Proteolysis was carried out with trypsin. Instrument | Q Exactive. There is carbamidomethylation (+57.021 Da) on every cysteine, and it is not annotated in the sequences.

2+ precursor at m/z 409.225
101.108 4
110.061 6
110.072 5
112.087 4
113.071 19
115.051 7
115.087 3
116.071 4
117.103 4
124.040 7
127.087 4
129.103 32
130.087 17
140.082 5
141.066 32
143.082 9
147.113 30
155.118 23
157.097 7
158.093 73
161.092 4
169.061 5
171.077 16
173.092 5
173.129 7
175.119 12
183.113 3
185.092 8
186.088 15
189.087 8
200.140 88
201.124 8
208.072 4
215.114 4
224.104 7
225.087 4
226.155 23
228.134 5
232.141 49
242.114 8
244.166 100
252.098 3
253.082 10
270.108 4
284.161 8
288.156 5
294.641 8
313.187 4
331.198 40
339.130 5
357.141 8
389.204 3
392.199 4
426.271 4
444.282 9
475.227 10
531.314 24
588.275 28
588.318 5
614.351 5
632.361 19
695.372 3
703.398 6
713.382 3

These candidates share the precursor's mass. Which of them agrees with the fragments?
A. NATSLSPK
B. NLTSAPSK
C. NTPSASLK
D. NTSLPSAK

Option: A; peptide: NATSLSPK.

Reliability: 99%
Fragment matches:
mz,ion
101.108,K immonium
129.103,y1-H2O
130.087,y1-NH3
147.113,y1
157.097,int. SP-CO
158.093,a2
161.092,int. TS-CO
169.061,b2-NH3
171.077,int. TS-H2O
173.092,int. AT
173.129,int. SL-CO
183.113,int. SL-H2O
185.092,int. SP
186.088,b2
189.087,int. TS
201.124,int. SL
226.155,y2-H2O
244.166,y2
270.108,b3-NH3
288.156,int. SLS
313.187,y3-H2O
331.198,y3
357.141,b4-NH3
389.204,int. TSLS
426.271,y4-H2O
444.282,y4
531.314,y5
614.351,y6-H2O
632.361,y6
703.398,y7